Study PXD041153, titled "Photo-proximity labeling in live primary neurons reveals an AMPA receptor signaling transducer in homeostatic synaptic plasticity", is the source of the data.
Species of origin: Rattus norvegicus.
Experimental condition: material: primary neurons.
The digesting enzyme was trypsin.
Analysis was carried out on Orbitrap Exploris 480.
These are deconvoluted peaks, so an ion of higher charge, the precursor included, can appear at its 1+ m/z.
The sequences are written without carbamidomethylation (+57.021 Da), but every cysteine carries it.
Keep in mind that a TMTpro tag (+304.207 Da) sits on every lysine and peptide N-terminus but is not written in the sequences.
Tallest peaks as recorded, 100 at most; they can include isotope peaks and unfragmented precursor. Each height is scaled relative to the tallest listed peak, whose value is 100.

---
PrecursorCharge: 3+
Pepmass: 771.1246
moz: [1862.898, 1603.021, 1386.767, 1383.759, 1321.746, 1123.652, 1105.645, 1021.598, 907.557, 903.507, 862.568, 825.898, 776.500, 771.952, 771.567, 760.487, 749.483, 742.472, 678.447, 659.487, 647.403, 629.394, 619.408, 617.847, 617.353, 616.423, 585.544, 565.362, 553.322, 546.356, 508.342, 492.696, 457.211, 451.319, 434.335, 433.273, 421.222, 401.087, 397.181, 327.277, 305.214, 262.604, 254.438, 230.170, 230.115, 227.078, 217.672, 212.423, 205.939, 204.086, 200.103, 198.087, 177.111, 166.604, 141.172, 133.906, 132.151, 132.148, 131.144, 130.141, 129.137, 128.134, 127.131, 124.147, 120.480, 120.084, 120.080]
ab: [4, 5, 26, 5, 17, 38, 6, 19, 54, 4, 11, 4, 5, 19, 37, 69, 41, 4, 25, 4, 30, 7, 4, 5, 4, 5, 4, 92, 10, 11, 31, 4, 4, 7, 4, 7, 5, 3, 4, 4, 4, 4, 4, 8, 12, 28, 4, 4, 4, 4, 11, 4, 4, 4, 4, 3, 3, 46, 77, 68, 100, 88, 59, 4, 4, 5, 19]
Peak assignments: y1 451.319 | y2 508.342 | y3 565.362 | y4 678.447 | y5 749.483 | y6 862.568 | b1 433.273 | b2 546.356 | b3 647.403 | b4 760.487 | b5 907.557 | b6 1021.598 | b9 1321.746 | b3-H2O 629.394 | b4-H2O 742.472 | a3 619.408 | int. QA 200.103 | int. TQ 230.115 | F immonium 120.080 | tag ion 305.214 | reporter ion 127.131 | reporter ion 128.134 | reporter ion 129.137 | reporter ion 130.141 | reporter ion 131.144 | reporter ion 132.148 | reporter ion 132.151
Proposed peptides:
* QLTIFNTQAQIAIGGK - 99%
Mods: only the fixed ones
Elemental formula: C92[13C]14H177N23[15N]4O29
Explained intensity: 75%
Cleavages seen: 13 of 15
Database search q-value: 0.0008
Order not shown by the fragments: T7-A9